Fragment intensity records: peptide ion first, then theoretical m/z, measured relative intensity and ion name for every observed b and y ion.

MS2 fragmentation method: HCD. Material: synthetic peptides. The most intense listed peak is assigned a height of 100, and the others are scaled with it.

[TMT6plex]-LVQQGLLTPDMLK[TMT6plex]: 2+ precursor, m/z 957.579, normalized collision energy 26
343.254 37 b1
376.276 45 y1
442.323 50 b2
489.360 13 y2
570.381 34 b3
620.400 76 y3
698.440 42 b4
735.427 3 y4
736.921 2 y11^2
755.461 18 b5
786.455 3 y12^2
832.480 100 y5
868.545 41 b6
933.528 53 y6
981.629 54 b7
1046.612 33 y7
1082.677 70 b8
1159.696 7 y8
1216.717 38 y9
1294.757 42 b10
1344.776 18 y10
1425.797 6 b11
1472.834 24 y11
1538.881 13 b12
1571.903 17 y12

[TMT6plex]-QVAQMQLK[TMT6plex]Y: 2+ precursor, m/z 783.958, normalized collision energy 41
358.229 100 b1
457.297 57 b2
528.334 44 b3
539.339 35 y2
652.423 23 y3
656.393 66 b4
693.421 6 b8^2
780.482 20 y4
787.433 33 b5
911.522 19 y5
915.492 37 b6
1028.576 19 b7
1039.581 8 y6
1110.618 18 y7
1209.686 8 y8

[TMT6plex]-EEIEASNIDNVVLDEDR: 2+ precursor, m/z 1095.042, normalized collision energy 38
175.119 81 y1
290.146 34 y2
359.213 52 b1
419.188 72 y3
488.255 100 b2
534.215 12 y4
601.339 37 b3
647.299 11 y5
730.382 63 b4
746.368 9 y6
801.419 31 b5
845.436 7 y7
888.451 21 b6
959.479 56 y8
1002.494 33 b7
1074.506 7 y9
1115.578 6 b8
1187.590 3 y10
1230.605 13 b9
1301.633 4 y11
1344.648 8 b10
1388.665 6 y12
1443.716 3 b11
1459.702 9 y13
1588.745 5 y14
1701.829 3 y15

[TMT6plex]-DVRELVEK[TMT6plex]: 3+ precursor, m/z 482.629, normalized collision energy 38
300.687 11 b3^2
302.697 1 y3^2
345.197 49 b1
365.208 8 b4^2
376.276 26 y1
421.750 5 b5^2
444.266 6 b2
471.285 4 b6^2
501.811 2 y6^2
505.318 45 y2
535.806 7 b7^2
551.345 100 y7^2
604.387 20 y3
717.471 9 y4
842.493 2 b5
846.513 6 y5
1070.604 1 b7

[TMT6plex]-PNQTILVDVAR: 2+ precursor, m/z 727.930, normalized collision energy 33
175.119 41 y1
246.156 4 y2
345.224 100 y3
441.266 10 b2
460.251 5 y4
559.320 2 y5
569.324 10 b3
670.372 13 b4
672.404 5 y6
783.456 18 b5
785.488 6 y7
886.536 8 y8
896.540 12 b6
995.609 8 b7
1014.594 4 y9
1110.636 44 b8
1128.637 3 y10
1209.704 5 b9
1280.741 9 b10

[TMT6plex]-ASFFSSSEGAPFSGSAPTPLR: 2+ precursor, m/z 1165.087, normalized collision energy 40
175.119 44 y1
288.203 3 y2
301.207 77 b1
385.256 29 y3
388.239 100 b2
535.308 70 b3
583.356 28 y5
654.393 50 y6
682.376 49 b4
741.425 23 y7
769.408 31 b5
798.447 18 y8
856.440 20 b6
885.479 16 y9
943.472 16 b7
1032.547 4 y10
1072.515 25 b8
1200.573 49 b10
1257.659 54 y13
1386.701 14 y14
1444.695 2 b12
1473.733 17 y15
1531.727 2 b13
1560.765 20 y16
1647.797 31 y17
1675.780 3 b15
1794.866 14 y18
1941.934 4 y19

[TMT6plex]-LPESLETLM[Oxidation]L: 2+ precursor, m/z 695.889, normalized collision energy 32
132.102 4 y1
279.137 100 y2
343.254 37 b1
392.221 15 y3
493.269 5 y4
569.350 14 b3
656.382 37 b4
769.466 50 b5
898.508 66 b6
999.556 75 b7
1112.640 33 b8

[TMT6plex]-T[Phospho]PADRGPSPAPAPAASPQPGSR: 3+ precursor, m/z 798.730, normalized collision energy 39
175.119 41 y1
262.151 5 y2
319.172 2 y3
321.172 2 y6^2
364.688 2 y7^2
400.206 7 y8^2
411.184 66 b1
416.225 51 y4
425.705 4 b5^2
484.251 30 y10^2
519.770 4 y11^2
544.284 4 y5
568.296 6 y12^2
579.274 6 b3
630.303 9 b10^2
641.337 49 y6
652.341 4 y14^2
694.301 5 b4
714.348 11 b12^2
728.369 28 y7
798.393 63 b14^2
799.406 63 y8
833.911 4 b15^2
850.945 56 y18^2
870.443 24 y9
908.458 7 y19^2
967.496 84 y10
992.503 100 y21^2
1038.533 20 y11
1110.536 4 b21^2
1135.585 54 y12
1206.623 8 y13
1303.675 19 y14
1390.707 4 y15
1487.760 5 y16
1544.782 14 y17

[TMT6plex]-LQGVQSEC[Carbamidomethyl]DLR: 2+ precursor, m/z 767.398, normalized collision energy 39
175.119 25 y1
288.203 100 y2
343.254 21 b1
403.230 2 y3
471.313 14 b2
528.334 15 b3
563.261 6 y4
627.403 15 b4
692.303 1 y5
755.461 10 b5
779.335 3 y6
842.493 4 b6
907.394 3 y7
971.536 4 b7
1006.462 1 y8
1063.484 6 y9
1131.567 1 b8
1191.542 5 y10
1246.594 9 b9

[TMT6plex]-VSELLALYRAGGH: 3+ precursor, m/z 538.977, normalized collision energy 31
156.077 34 y1
213.098 6 y2
270.120 4 y3
329.239 5 b1
330.664 6 y6^2
341.157 6 y4
387.206 22 y7^2
416.271 3 b2
422.725 34 y8^2
479.267 15 y9^2
497.258 11 y5
535.809 3 y10^2
545.313 61 b3
637.887 9 b9^2
643.846 2 y12^2
658.397 100 b4
660.321 48 y6
673.406 3 b10^2
701.916 7 b11^2
730.427 52 b12^2
771.481 29 b5
773.405 36 y7
842.518 24 b6
844.442 44 y8
955.603 2 b7
957.526 6 y9

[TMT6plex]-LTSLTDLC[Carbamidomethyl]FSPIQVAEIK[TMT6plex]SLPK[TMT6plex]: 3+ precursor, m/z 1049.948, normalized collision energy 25
473.328 100 y2
860.493 33 b6
891.069 33 y12^2
1144.676 67 y16^2
1338.258 100 b20^2

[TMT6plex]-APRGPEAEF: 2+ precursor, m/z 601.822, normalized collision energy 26
166.086 9 y1
295.129 2 y2
301.207 28 b1
306.195 5 b4^2
366.166 4 y3
419.243 44 b6^2
454.761 12 b7^2
519.282 100 b8^2
554.361 9 b3
592.261 7 y5
611.383 7 b4
649.283 8 y6
902.437 41 y8
908.515 4 b7
1037.558 7 b8

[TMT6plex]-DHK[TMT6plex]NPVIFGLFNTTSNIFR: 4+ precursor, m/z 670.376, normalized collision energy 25
175.119 15 y1
322.187 12 y2
383.898 24 b6^3
421.592 19 b7^3
470.615 7 b8^3
489.622 57 b9^3
527.317 30 b10^3
549.314 13 y4
575.343 21 b6^2
576.340 9 b11^3
614.354 19 b12^3
631.885 37 b7^2
636.346 38 y5
648.037 26 b13^3
705.419 16 b8^2
733.930 80 b9^2
737.394 42 y6
790.472 100 b10^2
838.442 33 y7
864.006 41 b11^2
921.027 17 b12^2
952.485 38 y8
1099.553 22 y9

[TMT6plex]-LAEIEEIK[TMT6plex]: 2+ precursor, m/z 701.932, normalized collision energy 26
343.254 85 b1
376.276 87 y1
414.291 28 b2
489.360 67 y2
543.334 73 b3
618.402 54 y3
656.418 55 b4
747.445 81 y4
785.461 60 b5
860.529 90 y5
914.503 59 b6
989.572 48 y6
1027.587 59 b7
1060.609 100 y7